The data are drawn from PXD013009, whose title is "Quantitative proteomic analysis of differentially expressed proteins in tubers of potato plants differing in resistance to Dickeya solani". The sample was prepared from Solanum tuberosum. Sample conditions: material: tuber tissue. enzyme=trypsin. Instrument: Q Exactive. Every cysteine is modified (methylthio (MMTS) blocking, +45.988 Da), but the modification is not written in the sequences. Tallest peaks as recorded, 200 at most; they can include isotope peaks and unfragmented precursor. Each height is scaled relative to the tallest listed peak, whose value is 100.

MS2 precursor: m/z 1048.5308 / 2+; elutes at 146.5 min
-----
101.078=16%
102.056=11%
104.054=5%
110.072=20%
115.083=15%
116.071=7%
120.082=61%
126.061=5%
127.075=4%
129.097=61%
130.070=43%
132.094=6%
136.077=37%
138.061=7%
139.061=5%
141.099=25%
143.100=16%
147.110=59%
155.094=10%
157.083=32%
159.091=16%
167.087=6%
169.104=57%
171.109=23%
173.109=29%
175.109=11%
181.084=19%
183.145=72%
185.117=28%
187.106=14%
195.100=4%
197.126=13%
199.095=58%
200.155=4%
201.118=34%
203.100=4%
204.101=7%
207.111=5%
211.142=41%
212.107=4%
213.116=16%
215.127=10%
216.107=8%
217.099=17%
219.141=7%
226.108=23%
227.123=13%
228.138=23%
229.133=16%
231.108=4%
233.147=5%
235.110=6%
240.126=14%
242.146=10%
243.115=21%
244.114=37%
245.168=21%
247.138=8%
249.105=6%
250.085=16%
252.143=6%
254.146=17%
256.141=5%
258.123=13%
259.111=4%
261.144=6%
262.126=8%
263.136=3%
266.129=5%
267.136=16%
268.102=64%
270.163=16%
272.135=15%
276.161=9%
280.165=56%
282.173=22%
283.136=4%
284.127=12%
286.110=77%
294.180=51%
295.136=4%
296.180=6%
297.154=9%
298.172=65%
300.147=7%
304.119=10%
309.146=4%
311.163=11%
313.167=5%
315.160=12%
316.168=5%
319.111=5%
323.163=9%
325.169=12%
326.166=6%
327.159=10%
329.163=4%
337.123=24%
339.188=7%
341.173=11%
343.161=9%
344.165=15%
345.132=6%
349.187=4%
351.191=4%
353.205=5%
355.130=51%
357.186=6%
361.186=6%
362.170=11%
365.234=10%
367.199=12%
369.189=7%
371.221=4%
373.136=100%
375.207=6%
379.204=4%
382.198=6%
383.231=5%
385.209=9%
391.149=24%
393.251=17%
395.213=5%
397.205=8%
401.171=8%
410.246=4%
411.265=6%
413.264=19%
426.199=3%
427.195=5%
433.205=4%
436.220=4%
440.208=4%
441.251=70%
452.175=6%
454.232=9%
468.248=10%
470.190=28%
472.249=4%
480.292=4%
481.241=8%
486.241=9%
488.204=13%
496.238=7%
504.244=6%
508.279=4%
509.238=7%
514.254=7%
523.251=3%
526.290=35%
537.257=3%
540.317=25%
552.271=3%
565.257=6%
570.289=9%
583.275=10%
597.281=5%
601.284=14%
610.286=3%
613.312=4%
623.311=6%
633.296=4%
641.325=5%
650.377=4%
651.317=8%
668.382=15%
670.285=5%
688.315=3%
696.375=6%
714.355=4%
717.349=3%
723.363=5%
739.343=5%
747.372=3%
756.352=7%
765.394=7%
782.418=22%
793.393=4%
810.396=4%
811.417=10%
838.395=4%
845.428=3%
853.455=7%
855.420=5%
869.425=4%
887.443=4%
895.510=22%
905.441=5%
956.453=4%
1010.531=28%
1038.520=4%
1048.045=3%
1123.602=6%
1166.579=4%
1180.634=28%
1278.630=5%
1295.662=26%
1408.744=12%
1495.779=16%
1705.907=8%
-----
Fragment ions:
ion	m/z
a1	102.056
immonium F	120.082
y1	147.110
y2	294.180
b3	304.119
internal-DLN	343.161
b4-H2O	373.136
internal-SSPL	385.209
b4	391.149
y3	441.251
b5-H2O	470.190
b5	488.204
internal-PLSLD	526.290
y4	540.317
b6-H2O	583.275
b6	601.284
y5	668.382
b7	688.315
y12-NH3²⁺	696.375
y6-NH3	765.394
y6	782.418
y15²⁺	853.455
y7	895.510
y8	1010.531
y9	1123.602
y10	1180.634
y11-NH3	1278.630
y11	1295.662
y12	1408.744
y13	1495.779
y15	1705.907
Proposed sequence: (+42.01)-SSSSPLSLDGLDLNQVFFK
ID confidence: 99%
Modified residues: acetylation on the N-terminus
Elemental formula: C94H146N22O32
Backbone bonds with an ion: 16 of 18
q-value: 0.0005
Observed mass: 2095.047 Da